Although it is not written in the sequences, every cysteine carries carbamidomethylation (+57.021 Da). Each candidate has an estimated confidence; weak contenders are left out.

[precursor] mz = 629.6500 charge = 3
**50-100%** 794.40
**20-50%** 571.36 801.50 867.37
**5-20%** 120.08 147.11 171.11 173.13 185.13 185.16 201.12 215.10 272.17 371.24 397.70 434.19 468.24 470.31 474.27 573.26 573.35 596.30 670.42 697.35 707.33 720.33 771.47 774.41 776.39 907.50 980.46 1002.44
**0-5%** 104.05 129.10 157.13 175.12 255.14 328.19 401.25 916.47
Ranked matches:
#1 LAMQEFM(+15.99)ILPTGASSFK | confident, 98%
Mods: oxidation on M7; Monoisotopic mass: 1885.9318 Da; Matched intensity: 52%; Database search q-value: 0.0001; Protein match: phosphopyruvate hydratase (AXG93_1783s1050, A0A176VF03); Location: 347-363; Protein's organism: Marchantia polymorpha; Observed mass: 1885.928 Da
Peaks accounted for:
104.05 → imm(M)
120.08 → imm(F)
129.10 → y1-H2O
147.11 → y1
157.13 → a2
185.13 → b2
397.70 → y8 2+
468.24 → y4
596.30 → y6
697.35 → y7
720.33 → b6
776.39 → y8-H2O
794.40 → y8
867.37 → b7
980.46 → b8
Likely also present: LGVTDWNTDITVTVVPR, 3+, precursor 629.34. Ions: b2 171.11, y1 175.12, y2 272.17, y3 371.24, y4 470.31, y5 571.36, y6 670.42, y7 771.47, b9 1002.44

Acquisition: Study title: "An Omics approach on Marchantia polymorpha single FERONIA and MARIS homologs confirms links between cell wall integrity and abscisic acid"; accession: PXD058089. Biological source: Marchantia polymorpha. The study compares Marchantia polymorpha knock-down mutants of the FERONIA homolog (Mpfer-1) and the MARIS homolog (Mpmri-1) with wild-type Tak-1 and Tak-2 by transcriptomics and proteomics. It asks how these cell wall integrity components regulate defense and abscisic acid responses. Sample details: run type: fraction series; material: thallus with rhizoids; pooled conditions: Tak-1, Tak-2, Mpfer-1, Mpmri-1; extract: strong cation exchange fractionation; fraction: SCX fraction 7. Digestion of the proteins employed trypsin. Fragment spectra were generated by HCD and measured on Q Exactive Plus.